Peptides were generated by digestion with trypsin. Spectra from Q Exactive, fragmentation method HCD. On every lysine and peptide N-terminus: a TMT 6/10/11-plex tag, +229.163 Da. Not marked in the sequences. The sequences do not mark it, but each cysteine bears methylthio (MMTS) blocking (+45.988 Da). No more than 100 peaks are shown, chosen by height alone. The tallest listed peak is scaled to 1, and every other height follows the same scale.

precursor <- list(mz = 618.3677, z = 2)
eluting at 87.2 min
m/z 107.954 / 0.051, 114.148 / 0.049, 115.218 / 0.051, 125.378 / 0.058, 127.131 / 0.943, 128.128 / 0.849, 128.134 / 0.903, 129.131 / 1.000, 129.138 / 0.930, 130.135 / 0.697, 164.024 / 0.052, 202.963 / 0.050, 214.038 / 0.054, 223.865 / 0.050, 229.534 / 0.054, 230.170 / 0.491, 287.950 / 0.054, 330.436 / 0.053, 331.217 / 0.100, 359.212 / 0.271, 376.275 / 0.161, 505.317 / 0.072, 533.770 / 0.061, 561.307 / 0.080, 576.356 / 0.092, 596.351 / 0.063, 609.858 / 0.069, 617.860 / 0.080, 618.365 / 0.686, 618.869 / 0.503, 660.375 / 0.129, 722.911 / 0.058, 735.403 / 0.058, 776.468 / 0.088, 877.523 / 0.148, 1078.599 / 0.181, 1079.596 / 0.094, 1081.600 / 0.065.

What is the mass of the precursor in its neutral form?
By the relation M = (m/z − 1.00728) × 2, M is 1234.721 Da.

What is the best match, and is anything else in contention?
ETTVAEK - near certain, 99%

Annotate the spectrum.
127.131 is reporter ion, 128.128 is reporter ion, 128.134 is reporter ion, 129.131 is reporter ion, 129.138 is reporter ion, 130.135 is reporter ion, 230.170 is cleaved tag, 331.217 is a1, 359.212 is b1, 376.275 is y1, 505.317 is y2, 561.307 is b3, 576.356 is y3, 609.858 is parent-NH3(2+), 618.365 is parent(2+), 618.869 is parent(2+) M+1, 660.375 is b4, 776.468 is y5, 877.523 is y6

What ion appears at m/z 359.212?
Ion: b1. m/z: 359.212. Corresponds to the first residue (E), charge 1+.

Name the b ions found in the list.
b1, b3 and b4.